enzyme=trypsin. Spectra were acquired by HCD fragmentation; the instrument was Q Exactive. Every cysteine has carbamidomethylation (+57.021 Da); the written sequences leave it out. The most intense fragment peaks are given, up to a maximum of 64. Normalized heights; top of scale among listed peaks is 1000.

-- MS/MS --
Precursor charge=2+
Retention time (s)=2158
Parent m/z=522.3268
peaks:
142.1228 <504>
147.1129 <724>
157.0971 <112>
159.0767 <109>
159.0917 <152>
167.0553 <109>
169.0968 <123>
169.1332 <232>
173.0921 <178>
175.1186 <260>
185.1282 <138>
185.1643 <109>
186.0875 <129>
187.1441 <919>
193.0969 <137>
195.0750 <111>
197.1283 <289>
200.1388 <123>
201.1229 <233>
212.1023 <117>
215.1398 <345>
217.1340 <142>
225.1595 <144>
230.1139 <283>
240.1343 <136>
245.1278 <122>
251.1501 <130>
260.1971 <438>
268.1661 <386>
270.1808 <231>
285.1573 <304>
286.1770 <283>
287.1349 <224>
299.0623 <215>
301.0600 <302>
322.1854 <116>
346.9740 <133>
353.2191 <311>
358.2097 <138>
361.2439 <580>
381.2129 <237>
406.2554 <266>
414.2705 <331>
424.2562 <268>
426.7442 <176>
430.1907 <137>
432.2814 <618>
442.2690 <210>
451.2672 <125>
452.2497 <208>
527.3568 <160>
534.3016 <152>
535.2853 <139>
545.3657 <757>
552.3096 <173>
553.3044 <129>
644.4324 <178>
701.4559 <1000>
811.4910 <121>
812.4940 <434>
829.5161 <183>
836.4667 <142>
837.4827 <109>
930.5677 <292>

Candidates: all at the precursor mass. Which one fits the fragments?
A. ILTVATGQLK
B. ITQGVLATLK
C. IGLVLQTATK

Answer: B, ITQGVLATLK. Count of matched b and y ions: 3 for A, 10 for B and 2 for C.

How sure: secure
Ions assigned: 147.11 (y_1), 157.10 (GV internal), 173.09 (AT internal), 185.13 (LA internal), 186.09 (QG internal), 187.14 (a_2), 197.13 (b_2-H2O), 212.10 (TQ-H2O internal), 215.14 (b_2), 230.11 (TQ internal), 260.20 (y_2), 268.17 (LAT-H2O internal), 270.18 (GVL internal), 285.16 (QGV internal), 286.18 (LAT internal), 287.13 (TQG internal), 361.24 (y_3), 406.26 (y_8-H2O++), 414.27 (y_4-H2O), 432.28 (y_4), 527.36 (y_5-H2O), 545.37 (y_5), 644.43 (y_6), 701.46 (y_7), 812.49 (y_8-NH3), 829.52 (y_8), 930.57 (y_9)